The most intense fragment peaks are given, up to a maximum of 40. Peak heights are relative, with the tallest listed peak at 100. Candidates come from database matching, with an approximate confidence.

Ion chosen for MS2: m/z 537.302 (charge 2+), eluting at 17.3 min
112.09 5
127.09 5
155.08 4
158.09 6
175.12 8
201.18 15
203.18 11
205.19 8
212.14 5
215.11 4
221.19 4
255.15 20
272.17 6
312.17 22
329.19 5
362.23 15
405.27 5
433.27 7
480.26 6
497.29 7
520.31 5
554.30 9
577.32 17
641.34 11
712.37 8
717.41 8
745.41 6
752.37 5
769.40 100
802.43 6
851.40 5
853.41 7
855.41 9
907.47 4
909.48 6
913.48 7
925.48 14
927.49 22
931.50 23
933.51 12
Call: (itraq8)-GASGPAGPR
Confidence: firm, 99%
Also possible: none close
PTMs: an iTRAQ 8-plex tag on the N-terminus
Monoisotopic mass: 1072.5932 Da
Backbone bonds with an ion: 7 of 8
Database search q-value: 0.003
Residues the ladder does not order: P5-A6
Explained peaks: y(3)-NH3 312.17, y(2)-NH3 255.15, b(4) 577.32, b(1) 362.23, y(7) 641.34, y(6) 554.30, y(1) 175.12, y(8) 712.37, a(6) 717.41, y(5) 497.29, b(2) 433.27, b(6) 745.41, y(2) 272.17, y(5)-NH3 480.26, y(1)-NH3 158.09, b(7) 802.43, immonium R-NH3 112.09, y(3) 329.19, a(2) 405.27, b(3) 520.31

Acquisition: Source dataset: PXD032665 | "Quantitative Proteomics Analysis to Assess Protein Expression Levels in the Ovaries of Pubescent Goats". The origin of the sample is Capra hircus. Sample details: strain: Anhui white goat; material: ovary; itraq mix: prepubertal and pubertal ovaries. Proteins were subjected to digestion with trypsin. Spectra were acquired on Q Exactive HF.